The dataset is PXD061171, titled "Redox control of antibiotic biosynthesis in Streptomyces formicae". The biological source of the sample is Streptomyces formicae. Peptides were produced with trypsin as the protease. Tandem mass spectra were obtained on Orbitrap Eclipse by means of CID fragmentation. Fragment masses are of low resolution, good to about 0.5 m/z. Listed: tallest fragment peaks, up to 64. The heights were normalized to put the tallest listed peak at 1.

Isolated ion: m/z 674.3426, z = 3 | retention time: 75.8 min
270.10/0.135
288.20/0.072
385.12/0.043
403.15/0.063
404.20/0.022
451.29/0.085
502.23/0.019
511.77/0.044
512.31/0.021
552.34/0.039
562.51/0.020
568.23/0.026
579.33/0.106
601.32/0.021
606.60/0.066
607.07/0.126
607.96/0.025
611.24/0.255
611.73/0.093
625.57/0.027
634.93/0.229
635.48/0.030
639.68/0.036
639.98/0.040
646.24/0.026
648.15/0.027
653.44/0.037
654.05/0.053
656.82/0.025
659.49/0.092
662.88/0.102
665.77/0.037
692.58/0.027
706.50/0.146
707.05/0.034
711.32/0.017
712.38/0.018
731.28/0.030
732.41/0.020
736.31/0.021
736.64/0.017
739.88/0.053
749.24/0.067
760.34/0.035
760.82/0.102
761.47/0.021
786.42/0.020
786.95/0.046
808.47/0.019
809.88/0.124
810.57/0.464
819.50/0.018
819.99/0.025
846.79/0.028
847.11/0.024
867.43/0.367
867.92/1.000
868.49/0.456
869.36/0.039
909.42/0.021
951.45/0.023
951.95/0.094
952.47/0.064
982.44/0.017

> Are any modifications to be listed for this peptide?
Yes, this peptide carries a TMTpro tag on the N-terminus.

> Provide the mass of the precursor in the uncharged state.
The expression (m/z − 1.00728) × 3 evaluates to 2020.006 Da.

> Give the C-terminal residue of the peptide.
Threonine, i.e. T.

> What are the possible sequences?
[TMTpro]-TPPMPGHPDWVVDPAT
Confidence: almost certain, 99%
Not ruled out: -

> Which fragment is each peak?
270.10 (y3-18); 288.20 (y3); 403.15 (y4); 404.20 (y4 isotope); 502.23 (y5); 601.32 (y6); 731.28 (b4); 760.82 (b11^2); 809.88 (b12^2); 867.92 (b13^2); 951.95 (b15^2)